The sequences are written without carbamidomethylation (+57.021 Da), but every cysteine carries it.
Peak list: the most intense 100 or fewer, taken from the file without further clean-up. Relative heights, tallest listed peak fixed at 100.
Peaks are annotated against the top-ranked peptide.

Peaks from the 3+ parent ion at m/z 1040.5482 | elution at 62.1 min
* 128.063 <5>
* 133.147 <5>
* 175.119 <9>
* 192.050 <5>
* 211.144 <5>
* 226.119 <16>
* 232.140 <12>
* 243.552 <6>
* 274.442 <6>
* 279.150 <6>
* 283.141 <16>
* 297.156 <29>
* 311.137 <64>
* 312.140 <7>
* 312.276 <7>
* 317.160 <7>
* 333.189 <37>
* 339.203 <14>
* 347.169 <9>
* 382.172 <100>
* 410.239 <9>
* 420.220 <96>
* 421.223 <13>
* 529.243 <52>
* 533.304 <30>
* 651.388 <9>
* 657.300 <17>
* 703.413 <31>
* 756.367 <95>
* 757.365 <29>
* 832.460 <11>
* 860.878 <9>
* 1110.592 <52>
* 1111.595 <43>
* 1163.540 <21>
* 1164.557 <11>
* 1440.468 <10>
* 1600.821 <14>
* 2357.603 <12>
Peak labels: y1 +R = 175.119, y2 +G = 232.140, y3 +T = 333.189, y4 +S = 420.220, y5 +L = 533.304, y7 +GL = 703.413, y8 +E = 832.460, y15 = 1600.821, b4 = 311.137, b5 +A = 382.172, b6 +F = 529.243, b7 +Q = 657.300, b8 +V = 756.367, b11 +LQL = 1110.592, a4 = 283.141, internal-LP = 211.144, internal-PQ = 226.119, internal-PQA = 297.156, internal-QLP = 339.203, internal-AFQ = 347.169, internal-LPQA = 410.239, b4 iso1 = 312.140, y4 iso1 = 421.223, b8 iso1 = 757.365, b11 iso1 = 1111.595
Leading candidate: (-17.03)-QAGAAFQVLQLPQALPIQVDSEEGLLSTGR (0.99)
Mods: cyclisation to pyroglutamate on the N-terminus
Chemical formula: C138H223N37O45
Monoisotopic mass: 3118.6299 Da
Backbone bonds with an ion: 14 of 29
Source protein: Protocadherin-12 (PCDH12, Q9NPG4)

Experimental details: The material is from Homo sapiens. Peptides were generated by digestion with trypsin. Fragment ions were generated by HCD.